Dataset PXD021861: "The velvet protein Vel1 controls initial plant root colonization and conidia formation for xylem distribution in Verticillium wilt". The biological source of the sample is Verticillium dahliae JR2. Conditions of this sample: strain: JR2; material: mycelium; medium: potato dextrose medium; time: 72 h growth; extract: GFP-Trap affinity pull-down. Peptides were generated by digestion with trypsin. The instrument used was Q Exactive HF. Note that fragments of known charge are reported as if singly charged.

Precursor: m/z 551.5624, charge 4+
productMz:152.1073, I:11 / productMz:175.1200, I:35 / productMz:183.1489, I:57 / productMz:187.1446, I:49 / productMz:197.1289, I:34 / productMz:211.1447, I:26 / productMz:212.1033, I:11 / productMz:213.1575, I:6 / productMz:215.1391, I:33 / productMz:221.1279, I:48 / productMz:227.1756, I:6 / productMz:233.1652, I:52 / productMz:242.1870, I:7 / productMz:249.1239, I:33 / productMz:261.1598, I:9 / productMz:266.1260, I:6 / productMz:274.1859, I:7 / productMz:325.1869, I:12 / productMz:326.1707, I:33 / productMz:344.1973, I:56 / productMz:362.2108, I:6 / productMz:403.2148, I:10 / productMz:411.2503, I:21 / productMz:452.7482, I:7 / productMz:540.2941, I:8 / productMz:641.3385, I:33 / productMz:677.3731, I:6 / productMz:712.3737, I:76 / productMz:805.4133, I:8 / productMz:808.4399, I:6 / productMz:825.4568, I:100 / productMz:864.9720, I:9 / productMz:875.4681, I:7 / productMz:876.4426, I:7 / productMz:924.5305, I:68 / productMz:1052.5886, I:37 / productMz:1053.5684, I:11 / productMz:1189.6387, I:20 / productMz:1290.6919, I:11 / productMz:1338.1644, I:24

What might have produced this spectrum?
LTFIPLDLTHQVLATEHVR (high)

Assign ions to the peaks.
175.1200 (y1), 274.1859 (y2), 411.2503 (y3), 540.2941 (y4), 641.3385 (y5), 712.3737 (y6), 825.4568 (y7), 924.5305 (y8), 1052.5886 (y9), 1189.6387 (y10), 1290.6919 (y11), 864.9720 (y15^2+), 215.1391 (b2), 362.2108 (b3), 808.4399 (y7-NH3), 197.1289 (b2-H2O), 344.1973 (b3-H2O), 187.1446 (a2), 183.1489 (internal IP-CO), 211.1447 (internal IP), 221.1279 (internal TF-CO), 233.1652 (internal FI-CO), 249.1239 (internal TF), 261.1598 (internal FI), 266.1260 (internal HQ), 326.1707 (internal PLD)

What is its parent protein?
Inosine/uridine-preferring nucleoside hydrolase domain-containing protein (BJF96_g2041, A0A444S2Z1), residues 214 to 232.

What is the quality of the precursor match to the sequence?
The theoretical m/z is 551.5613, which gives an error of +2.0 ppm.

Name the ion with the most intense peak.
It is y7 at m/z 825.4568: the last 7 residues (LATEHVR), charge 1+.